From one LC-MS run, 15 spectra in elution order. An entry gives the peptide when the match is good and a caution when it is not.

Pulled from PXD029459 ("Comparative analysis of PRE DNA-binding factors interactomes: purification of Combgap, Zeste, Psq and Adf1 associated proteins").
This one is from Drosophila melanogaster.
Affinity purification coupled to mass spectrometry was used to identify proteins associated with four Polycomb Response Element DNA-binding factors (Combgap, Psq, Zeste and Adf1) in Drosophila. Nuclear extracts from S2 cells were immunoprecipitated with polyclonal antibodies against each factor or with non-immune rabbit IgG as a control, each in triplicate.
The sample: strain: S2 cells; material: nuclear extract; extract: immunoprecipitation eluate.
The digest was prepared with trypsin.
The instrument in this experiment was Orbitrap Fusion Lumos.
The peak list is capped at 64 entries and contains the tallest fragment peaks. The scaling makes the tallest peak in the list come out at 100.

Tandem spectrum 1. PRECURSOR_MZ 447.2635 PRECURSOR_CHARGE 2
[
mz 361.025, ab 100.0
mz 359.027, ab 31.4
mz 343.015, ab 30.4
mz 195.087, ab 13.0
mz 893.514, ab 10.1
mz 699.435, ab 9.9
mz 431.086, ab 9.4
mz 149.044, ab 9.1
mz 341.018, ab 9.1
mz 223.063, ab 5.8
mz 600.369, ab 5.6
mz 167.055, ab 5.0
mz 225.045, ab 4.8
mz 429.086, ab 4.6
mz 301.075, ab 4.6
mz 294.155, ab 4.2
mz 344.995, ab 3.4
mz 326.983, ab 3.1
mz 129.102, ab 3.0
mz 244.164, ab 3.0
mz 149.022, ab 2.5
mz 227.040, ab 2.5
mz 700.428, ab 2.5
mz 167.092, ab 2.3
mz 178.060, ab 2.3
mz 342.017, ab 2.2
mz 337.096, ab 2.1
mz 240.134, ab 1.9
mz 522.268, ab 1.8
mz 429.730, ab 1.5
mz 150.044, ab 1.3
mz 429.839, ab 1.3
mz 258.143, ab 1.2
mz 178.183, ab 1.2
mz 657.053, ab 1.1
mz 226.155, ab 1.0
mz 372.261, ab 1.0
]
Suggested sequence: GHVVEKPK [90%]
Mods: none | Backbone bonds with an ion: 4 of 7 | Organism: Drosophila melanogaster | Residues whose order the peaks leave open: G1-H2, V4-E5, P7-K8
What each peak is: 244.16 = y2 | 372.26 = y3 | 600.37 = y5 | 699.44 = y6 | 195.09 = b2 | 294.16 = b3 | 522.27 = b5 | 129.10 = y1-H2O | 226.16 = y2-H2O | 167.09 = a2 | 893.51 = prec

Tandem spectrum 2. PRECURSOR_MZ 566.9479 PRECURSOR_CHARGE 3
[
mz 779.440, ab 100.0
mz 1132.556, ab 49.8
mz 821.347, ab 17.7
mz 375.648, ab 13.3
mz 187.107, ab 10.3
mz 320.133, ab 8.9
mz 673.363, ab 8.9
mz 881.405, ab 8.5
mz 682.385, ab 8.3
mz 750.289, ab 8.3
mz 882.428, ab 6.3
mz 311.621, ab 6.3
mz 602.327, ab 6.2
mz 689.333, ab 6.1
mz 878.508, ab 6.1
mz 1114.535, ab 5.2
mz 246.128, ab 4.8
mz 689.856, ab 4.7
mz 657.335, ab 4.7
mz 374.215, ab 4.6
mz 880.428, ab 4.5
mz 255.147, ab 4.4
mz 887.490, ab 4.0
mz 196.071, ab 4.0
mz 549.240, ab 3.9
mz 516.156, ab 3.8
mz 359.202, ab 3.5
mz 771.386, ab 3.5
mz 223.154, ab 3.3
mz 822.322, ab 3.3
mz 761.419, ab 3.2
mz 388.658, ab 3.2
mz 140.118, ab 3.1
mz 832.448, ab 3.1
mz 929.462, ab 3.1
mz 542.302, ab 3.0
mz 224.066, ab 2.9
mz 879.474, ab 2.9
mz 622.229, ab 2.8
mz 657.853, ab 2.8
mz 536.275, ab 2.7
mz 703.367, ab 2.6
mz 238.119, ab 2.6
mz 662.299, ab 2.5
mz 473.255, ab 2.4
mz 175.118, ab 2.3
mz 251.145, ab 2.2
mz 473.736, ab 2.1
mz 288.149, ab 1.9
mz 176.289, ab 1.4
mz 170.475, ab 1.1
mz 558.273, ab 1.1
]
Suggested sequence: C(+57.02)ISNM(+15.99)QAVPPLHSTK [90%]
Mods: carbamidomethylation on C1 and oxidation on M5 | Backbone bonds with an ion: 5 of 14 | Organism: Drosophila melanogaster | Residues whose order the peaks leave open: C1-M5, P10-K15
What each peak is: 682.39 = y6 | 779.44 = y7 | 878.51 = y8 | 622.23 = b5 | 750.29 = b6 | 246.13 = a2

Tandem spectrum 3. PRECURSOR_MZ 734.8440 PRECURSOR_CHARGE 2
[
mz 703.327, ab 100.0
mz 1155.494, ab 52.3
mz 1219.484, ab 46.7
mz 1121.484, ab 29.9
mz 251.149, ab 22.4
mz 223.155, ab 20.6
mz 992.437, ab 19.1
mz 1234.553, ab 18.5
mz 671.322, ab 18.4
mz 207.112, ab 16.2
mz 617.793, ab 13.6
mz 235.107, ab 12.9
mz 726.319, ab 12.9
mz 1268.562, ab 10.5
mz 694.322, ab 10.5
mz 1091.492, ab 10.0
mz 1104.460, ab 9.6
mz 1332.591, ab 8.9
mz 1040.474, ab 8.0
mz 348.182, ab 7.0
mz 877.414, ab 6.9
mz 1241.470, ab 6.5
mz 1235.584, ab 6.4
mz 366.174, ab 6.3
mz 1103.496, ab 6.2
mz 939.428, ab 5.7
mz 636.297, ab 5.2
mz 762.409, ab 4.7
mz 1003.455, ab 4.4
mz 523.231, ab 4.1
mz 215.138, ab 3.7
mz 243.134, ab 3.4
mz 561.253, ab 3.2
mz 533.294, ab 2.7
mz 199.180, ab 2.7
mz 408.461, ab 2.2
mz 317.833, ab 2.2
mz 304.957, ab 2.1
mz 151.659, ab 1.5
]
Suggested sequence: SFLEDDTEEQKK [90%]
Mods: none | Backbone bonds with an ion: 5 of 11 | Organism: Drosophila melanogaster | Residues whose order the peaks leave open: S1-F2, T7-K12
What each peak is: 762.41 = y6 | 877.41 = y7 | 992.44 = y8 | 1121.48 = y9 | 561.25 = y9 2+ | 617.79 = y10 2+ | 235.11 = b2 | 1103.50 = y9-H2O | 1104.46 = y9-NH3 | 207.11 = a2 | 726.32 = prec-NH3 2+

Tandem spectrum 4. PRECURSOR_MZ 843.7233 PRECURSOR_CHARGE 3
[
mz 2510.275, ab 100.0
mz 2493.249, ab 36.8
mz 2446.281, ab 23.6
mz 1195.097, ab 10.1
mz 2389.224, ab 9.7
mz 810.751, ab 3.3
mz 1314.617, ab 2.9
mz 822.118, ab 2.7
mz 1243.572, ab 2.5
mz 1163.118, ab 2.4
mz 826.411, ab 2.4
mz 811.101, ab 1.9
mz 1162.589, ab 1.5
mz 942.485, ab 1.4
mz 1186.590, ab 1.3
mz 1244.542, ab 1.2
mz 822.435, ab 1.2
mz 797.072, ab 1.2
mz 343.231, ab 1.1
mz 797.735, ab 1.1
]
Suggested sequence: QGIKDETNEEAAGDEDEAAAAAPVK [60%]
What each peak is: 343.23 = y3 | 942.49 = y10 | 1243.57 = y13 | 1314.62 = y14

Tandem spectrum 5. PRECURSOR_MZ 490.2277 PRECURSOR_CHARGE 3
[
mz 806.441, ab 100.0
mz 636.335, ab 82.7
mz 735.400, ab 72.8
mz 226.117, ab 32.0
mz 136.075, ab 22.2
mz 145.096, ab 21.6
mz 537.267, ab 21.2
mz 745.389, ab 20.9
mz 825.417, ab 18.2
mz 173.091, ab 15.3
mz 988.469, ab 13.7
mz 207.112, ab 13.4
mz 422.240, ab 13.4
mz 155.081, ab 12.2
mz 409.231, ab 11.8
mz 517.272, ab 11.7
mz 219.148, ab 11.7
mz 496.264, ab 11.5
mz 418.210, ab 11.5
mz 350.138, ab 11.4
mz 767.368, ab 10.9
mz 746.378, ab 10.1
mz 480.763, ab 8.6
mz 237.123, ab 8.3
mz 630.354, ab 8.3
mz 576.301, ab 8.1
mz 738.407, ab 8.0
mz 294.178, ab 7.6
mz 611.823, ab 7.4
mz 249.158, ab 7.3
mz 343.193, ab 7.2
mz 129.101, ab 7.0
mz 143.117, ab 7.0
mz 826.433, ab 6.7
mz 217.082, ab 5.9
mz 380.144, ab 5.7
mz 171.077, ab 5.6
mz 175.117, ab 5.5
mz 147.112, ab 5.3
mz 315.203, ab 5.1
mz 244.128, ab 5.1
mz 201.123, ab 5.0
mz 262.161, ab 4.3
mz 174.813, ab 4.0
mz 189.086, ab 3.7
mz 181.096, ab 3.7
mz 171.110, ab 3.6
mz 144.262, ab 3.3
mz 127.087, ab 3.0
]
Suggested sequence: TDYTYSELSPHR [90%]
Mods: none | Backbone bonds with an ion: 7 of 11 | Organism: Drosophila melanogaster | Residues whose order the peaks leave open: T1-D2, S6-L8, P10-H11
What each peak is: 175.12 = y1 | 409.23 = y3 | 496.26 = y4 | 825.42 = y7 | 988.47 = y8 | 217.08 = b2 | 380.14 = b3 | 189.09 = a2 | 136.08 = immonium Y

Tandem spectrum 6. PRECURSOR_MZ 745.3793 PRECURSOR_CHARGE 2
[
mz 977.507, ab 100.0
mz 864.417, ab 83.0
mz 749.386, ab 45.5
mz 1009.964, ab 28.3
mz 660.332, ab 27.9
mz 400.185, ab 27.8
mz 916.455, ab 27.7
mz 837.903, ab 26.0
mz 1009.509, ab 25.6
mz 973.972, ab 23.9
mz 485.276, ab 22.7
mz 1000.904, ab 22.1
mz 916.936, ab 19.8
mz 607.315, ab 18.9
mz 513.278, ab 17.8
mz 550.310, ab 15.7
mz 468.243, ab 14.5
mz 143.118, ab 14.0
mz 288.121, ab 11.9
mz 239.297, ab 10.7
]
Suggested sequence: GLNDILDAQTHHR [90%]
Mods: none | Backbone bonds with an ion: 5 of 12 | Organism: Drosophila melanogaster | Residues whose order the peaks leave open: G1-L2, N3-D4, A8-R13
What each peak is: 749.39 = y6 | 864.42 = y7 | 977.51 = y8 | 660.33 = y11 2+ | 400.19 = b4 | 513.28 = b5 | 143.12 = a2 | 485.28 = a5

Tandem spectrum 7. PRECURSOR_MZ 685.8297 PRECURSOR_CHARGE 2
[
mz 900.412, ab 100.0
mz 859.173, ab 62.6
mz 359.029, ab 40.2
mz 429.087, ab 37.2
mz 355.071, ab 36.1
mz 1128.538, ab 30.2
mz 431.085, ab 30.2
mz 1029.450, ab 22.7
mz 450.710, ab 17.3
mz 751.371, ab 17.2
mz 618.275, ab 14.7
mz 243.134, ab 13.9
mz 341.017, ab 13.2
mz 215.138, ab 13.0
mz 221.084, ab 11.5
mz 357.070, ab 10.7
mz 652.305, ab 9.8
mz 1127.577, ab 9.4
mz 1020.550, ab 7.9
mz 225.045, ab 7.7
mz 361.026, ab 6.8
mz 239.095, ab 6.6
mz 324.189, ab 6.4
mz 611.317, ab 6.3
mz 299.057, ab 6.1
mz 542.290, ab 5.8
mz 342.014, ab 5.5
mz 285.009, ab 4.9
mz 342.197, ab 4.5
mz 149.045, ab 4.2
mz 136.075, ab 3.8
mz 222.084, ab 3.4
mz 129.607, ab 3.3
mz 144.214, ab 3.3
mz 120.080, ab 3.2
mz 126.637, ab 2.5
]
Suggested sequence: EIVEPGQPC(+57.02)WR [90%]
Mods: carbamidomethylation on C9 | Backbone bonds with an ion: 4 of 10 | Organism: Drosophila melanogaster | Residues whose order the peaks leave open: E1-I2, P5-Q7, P8-R11
What each peak is: 618.28 = y4 | 900.41 = y7 | 450.71 = y7 2+ | 1029.45 = y8 | 1128.54 = y9 | 243.13 = b2 | 342.20 = b3 | 324.19 = b3-H2O | 215.14 = a2

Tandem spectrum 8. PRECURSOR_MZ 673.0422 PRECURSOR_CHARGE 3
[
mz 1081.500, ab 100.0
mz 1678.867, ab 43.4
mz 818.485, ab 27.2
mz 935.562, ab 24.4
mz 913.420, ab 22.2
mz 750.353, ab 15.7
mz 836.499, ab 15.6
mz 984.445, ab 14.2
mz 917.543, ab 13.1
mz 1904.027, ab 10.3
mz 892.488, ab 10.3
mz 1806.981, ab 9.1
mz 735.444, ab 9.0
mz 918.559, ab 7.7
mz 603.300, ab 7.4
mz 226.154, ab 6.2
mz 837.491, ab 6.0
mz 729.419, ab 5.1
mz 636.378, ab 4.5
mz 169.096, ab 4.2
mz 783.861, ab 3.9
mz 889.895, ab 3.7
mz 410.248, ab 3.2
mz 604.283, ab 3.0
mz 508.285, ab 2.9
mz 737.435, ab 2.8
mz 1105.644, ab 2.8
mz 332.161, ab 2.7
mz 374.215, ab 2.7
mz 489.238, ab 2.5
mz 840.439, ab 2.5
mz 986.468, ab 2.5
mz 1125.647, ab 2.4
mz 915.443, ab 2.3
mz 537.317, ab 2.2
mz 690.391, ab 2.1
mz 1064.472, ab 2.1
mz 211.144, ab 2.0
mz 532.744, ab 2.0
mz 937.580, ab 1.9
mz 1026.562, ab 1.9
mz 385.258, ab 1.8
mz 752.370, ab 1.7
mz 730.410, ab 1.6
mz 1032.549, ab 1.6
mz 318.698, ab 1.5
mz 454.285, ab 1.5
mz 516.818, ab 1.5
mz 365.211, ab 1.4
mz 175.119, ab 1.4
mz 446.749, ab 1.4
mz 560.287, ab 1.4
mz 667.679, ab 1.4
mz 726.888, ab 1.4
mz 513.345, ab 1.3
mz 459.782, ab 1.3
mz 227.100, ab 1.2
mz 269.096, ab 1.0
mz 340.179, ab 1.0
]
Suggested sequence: IPKPEIYANVYSEKPIR [99%]
Mods: none | Backbone bonds with an ion: 10 of 16 | Organism: Drosophila melanogaster | Residues whose order the peaks leave open: P4-E5, I6-N9, S12-E13, P15-I16
What each peak is: 175.12 = y1 | 385.26 = y3 | 513.35 = y4 | 729.42 = y6 | 365.21 = y6 2+ | 892.49 = y7 | 446.75 = y7 2+ | 726.89 = y12 2+ | 1678.87 = y14 | 1806.98 = y15 | 1904.03 = y16 | 211.14 = b2 | 1026.56 = b9 | 1125.65 = b10
Probably co-isolated: KVTHAVVTVPAYFNDAQR (3+), giving 374.22 = y3 | 489.24 = y4 | 537.32 = b5 | 636.38 = b6 | 750.35 = y6 | 836.50 = b8 | 913.42 = y7 | 935.56 = b9 | 1081.50 = y9

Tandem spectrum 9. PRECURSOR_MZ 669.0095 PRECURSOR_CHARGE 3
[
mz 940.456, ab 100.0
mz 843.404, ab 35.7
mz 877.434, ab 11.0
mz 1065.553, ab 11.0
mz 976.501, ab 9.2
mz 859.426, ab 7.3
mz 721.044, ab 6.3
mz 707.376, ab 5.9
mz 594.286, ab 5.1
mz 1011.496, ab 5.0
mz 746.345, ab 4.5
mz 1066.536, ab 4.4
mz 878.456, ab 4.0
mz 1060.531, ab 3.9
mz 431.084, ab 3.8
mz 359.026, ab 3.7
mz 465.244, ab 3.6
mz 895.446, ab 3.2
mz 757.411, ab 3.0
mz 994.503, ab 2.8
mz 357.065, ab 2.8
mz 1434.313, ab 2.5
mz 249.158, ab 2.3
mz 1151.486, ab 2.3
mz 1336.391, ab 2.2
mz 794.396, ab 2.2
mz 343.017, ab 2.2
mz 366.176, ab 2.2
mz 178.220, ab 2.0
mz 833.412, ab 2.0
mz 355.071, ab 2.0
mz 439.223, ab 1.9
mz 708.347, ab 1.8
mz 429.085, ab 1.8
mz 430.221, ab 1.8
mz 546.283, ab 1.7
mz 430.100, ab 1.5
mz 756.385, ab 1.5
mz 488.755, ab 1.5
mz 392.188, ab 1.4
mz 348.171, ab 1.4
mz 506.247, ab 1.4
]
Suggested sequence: DLHVEISTVAPPAEAYHR [99%]
Mods: none | Backbone bonds with an ion: 11 of 17 | Organism: Drosophila melanogaster | Residues whose order the peaks leave open: D1-H3, A13-E14, A15-R18
What each peak is: 546.28 = y4 | 746.35 = y6 | 843.40 = y7 | 940.46 = y8 | 1011.50 = y9 | 506.25 = y9 2+ | 366.18 = b3 | 465.24 = b4 | 594.29 = b5 | 707.38 = b6 | 794.40 = b7 | 895.45 = b8 | 994.50 = b9 | 1065.55 = b10 | 348.17 = b3-H2O | 877.43 = b8-H2O | 439.22 = b8-H2O 2+ | 976.50 = b9-H2O | 488.76 = b9-H2O 2+

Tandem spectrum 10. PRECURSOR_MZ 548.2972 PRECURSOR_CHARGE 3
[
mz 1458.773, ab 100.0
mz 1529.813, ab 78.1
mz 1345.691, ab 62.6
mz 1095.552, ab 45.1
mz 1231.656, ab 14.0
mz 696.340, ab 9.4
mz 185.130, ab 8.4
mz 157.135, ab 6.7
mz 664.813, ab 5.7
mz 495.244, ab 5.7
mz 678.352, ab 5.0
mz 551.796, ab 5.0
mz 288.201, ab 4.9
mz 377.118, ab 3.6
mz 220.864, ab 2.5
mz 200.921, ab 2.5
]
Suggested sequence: IALNEITAERDELR [90%]
Mods: none | Backbone bonds with an ion: 7 of 13 | Organism: Drosophila melanogaster | Residues whose order the peaks leave open: T7-E12, L13-R14
What each peak is: 288.20 = y2 | 495.24 = y8 2+ | 551.80 = y9 2+ | 1231.66 = y10 | 1345.69 = y11 | 1458.77 = y12 | 1529.81 = y13 | 185.13 = b2 | 678.35 = b12 2+ | 664.81 = y11-NH3 2+ | 157.14 = a2

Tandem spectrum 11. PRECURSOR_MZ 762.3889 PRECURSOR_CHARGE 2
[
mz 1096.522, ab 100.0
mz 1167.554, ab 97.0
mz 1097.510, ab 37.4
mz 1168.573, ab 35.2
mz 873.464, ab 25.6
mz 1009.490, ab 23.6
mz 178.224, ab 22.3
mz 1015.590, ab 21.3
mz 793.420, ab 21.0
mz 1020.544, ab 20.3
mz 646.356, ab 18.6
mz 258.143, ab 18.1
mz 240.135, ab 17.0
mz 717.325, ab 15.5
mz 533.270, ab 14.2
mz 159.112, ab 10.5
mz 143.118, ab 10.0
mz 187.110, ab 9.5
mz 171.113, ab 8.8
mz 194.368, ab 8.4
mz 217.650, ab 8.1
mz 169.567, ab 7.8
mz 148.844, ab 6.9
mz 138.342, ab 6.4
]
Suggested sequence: AVSVASDTFISAAER [99%]
Mods: none | Backbone bonds with an ion: 8 of 14 | Organism: Drosophila melanogaster | Residues whose order the peaks leave open: A1-V2, D7-T8, S11-R15
What each peak is: 533.27 = y5 | 646.36 = y6 | 793.42 = y7 | 1009.49 = y9 | 1096.52 = y10 | 1167.55 = y11 | 171.11 = b2 | 258.14 = b3 | 240.14 = b3-H2O | 143.12 = a2

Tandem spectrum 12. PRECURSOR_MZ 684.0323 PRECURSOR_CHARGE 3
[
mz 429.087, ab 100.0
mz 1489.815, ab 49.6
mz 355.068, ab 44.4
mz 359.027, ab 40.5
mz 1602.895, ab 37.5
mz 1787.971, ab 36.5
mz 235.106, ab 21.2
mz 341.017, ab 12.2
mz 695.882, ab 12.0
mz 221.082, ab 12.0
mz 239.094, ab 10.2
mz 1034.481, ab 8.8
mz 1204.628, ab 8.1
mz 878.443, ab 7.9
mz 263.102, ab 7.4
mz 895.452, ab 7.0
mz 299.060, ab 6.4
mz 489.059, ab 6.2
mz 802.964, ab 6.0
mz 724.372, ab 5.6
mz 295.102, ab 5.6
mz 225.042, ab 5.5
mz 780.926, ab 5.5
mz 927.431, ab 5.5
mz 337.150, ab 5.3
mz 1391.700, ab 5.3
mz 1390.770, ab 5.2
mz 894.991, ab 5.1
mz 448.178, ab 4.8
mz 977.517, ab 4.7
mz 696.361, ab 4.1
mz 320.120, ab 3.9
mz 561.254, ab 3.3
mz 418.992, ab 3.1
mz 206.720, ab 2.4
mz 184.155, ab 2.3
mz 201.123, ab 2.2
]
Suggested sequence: DFGQIVSVNIVSDKDTGKK [90%]
Mods: none | Backbone bonds with an ion: 8 of 18 | Organism: Drosophila melanogaster | Residues whose order the peaks leave open: D1-F2, S7-V8, N9-I10, S12-K19
What each peak is: 878.44 = y8 | 977.52 = y9 | 1204.63 = y11 | 1390.77 = y13 | 695.88 = y13 2+ | 1489.82 = y14 | 1602.90 = y15 | 1787.97 = y17 | 263.10 = b2 | 320.12 = b3 | 448.18 = b4 | 561.25 = b5 | 235.11 = a2

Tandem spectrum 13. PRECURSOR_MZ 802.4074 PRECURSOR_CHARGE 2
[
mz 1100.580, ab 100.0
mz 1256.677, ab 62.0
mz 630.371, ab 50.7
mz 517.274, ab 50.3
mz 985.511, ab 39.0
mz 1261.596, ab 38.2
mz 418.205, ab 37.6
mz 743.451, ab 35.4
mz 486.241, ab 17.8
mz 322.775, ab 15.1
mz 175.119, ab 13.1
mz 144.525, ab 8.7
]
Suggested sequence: EAFGVDNQLLVQDR [90%]
Mods: none | Backbone bonds with an ion: 7 of 13 | Organism: Drosophila melanogaster | Residues whose order the peaks leave open: E1-F3, G4-V5, D6-Q8, Q12-D13
What each peak is: 175.12 = y1 | 418.21 = y3 | 517.27 = y4 | 630.37 = y5 | 743.45 = y6 | 1100.58 = y9 | 1256.68 = y11 | 486.24 = b5-H2O

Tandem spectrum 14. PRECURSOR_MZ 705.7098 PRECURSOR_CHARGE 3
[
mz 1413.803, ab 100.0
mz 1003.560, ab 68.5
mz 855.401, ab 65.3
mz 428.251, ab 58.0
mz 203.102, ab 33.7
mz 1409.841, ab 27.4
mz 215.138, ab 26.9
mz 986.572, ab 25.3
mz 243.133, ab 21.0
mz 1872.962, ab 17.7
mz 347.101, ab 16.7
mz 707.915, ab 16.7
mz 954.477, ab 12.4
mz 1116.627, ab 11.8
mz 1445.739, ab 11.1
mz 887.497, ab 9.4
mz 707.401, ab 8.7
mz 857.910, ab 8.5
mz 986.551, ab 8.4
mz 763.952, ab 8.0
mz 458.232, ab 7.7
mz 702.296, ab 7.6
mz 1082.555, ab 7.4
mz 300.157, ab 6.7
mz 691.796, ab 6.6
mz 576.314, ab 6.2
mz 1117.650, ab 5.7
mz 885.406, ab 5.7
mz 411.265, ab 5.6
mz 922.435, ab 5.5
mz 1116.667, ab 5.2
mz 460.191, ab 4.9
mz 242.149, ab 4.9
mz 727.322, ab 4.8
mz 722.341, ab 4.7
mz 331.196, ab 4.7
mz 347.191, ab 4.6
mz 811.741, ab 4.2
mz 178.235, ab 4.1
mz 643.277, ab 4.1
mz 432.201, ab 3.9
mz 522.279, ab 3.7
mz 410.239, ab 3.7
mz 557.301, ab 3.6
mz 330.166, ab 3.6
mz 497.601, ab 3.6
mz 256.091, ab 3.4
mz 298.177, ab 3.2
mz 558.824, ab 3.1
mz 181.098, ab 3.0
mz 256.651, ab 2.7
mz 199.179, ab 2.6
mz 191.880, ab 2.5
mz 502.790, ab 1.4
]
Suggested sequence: LEGC(+57.02)ELPTVLPEHLVPPSK [99%]
Mods: carbamidomethylation on C4 | Backbone bonds with an ion: 9 of 18 | Residues whose order the peaks leave open: L1-E2, P7-V9, P11-V15, P17-K19
What each peak is: 331.20 = y3 | 428.25 = y4 | 1003.56 = y9 | 1116.63 = y10 | 558.82 = y10 2+ | 1413.80 = y13 | 707.40 = y13 2+ | 763.95 = y14 2+ | 1872.96 = y17 | 243.13 = b2 | 300.16 = b3 | 460.19 = b4 | 410.24 = y4-H2O | 215.14 = a2 | 298.18 = int(PTV) | 347.10 = int(EGC(+57.02)) | 576.31 = int(PEHLV)

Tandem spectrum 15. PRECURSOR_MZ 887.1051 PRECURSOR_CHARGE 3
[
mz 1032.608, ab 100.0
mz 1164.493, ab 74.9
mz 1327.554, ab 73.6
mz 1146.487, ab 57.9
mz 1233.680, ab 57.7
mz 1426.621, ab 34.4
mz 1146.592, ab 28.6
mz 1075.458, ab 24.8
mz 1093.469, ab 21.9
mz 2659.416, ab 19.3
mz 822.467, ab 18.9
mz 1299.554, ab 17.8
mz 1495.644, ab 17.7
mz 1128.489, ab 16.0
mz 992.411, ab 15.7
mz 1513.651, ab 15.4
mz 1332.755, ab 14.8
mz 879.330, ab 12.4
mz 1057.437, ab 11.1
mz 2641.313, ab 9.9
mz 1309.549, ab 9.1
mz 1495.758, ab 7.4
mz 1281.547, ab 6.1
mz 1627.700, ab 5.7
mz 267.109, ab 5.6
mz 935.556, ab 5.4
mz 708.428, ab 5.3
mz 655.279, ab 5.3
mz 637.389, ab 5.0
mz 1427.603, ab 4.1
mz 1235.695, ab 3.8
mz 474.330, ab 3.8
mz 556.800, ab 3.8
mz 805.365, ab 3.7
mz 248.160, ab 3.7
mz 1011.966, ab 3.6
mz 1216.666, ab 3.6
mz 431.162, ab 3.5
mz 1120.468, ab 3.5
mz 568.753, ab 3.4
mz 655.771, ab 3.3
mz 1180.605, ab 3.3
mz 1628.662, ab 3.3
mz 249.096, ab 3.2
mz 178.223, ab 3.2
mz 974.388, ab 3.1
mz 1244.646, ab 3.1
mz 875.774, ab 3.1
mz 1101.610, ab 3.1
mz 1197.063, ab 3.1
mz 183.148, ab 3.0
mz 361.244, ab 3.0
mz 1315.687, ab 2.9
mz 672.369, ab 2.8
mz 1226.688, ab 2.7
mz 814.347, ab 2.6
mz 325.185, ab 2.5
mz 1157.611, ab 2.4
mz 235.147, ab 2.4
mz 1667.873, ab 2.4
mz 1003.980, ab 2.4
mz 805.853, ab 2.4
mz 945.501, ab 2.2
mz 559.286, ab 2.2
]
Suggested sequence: EHSDASHDITAYVSNPINAYLLTK [99%]
Mods: none | Backbone bonds with an ion: 16 of 23 | Organism: Drosophila melanogaster | Residues whose order the peaks leave open: E1-H2, S3-D8, T23-K24
What each peak is: 248.16 = y2 | 361.24 = y3 | 474.33 = y4 | 637.39 = y5 | 708.43 = y6 | 822.47 = y7 | 935.56 = y8 | 1032.61 = y9 | 1233.68 = y11 | 1332.76 = y12 | 267.11 = b2 | 879.33 = b8 | 992.41 = b9 | 1093.47 = b10 | 1164.49 = b11 | 1327.55 = b12 | 1426.62 = b13 | 1513.65 = b14 | 1627.70 = b15 | 814.35 = b15 2+ | 1011.97 = b19 2+ | 1216.67 = y11-NH3 | 249.10 = b2-H2O | 431.16 = b8-H2O 2+ | 974.39 = b9-H2O | 1075.46 = b10-H2O | 1146.49 = b11-H2O | 1309.55 = b12-H2O | 655.28 = b12-H2O 2+ | 1495.64 = b14-H2O | 1299.55 = a12 | 325.19 = int(NPI) | 559.29 = int(PINAY) | 672.37 = int(PINAYL)